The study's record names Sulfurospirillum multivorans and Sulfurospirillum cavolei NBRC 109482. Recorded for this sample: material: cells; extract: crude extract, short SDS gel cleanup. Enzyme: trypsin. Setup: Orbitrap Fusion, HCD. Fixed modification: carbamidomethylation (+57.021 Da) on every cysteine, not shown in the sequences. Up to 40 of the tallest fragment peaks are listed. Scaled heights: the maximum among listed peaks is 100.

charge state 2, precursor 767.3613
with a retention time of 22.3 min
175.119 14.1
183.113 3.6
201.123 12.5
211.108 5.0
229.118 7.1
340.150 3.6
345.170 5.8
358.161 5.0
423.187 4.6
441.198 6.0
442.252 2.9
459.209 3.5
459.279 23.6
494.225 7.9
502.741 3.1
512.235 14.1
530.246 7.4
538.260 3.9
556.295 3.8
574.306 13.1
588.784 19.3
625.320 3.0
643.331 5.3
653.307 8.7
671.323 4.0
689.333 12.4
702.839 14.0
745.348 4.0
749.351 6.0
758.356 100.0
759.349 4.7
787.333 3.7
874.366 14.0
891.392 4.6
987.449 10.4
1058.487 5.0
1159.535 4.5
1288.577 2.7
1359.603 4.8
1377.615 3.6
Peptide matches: {"EVETALSDDDQRR": 0.99}
PTMs: none
Chemical formula: C60H100N20O27
Share of listed intensity explained: 92%
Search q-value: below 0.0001
Protein match: RNA-binding domain-containing protein (SMUL_1975, A0AA86E035)
Protein's organism: Sulfurospirillum multivorans
Neutral mass: 1532.708 Da
Residues whose order the peaks leave open: S7-D8, Q11-R12
Labelled peaks: p-H2O++ 758.356, y3 459.279, y10++ 588.784, y1 175.119, b5-H2O 512.235, y12++ 702.839, y7-NH3 874.366, y4 574.306, a2 201.123, y5 689.333, y8-NH3 987.449, y11++ 653.307, y8-NH3++ 494.225, b5 530.246, b2 229.118, b4-H2O 441.198, b6 643.331, b3 358.161, y9-NH3 1058.487, b2-H2O 211.108, b12 1359.603, y7 891.392, y10-NH3 1159.535, y5-H2O 671.323, y9++ 538.260, y4-H2O 556.295, y6-NH3 787.333, b3-H2O 340.150, b4 459.209, y8++ 502.741, b6-H2O 625.320, y3-NH3 442.252, y11-NH3 1288.577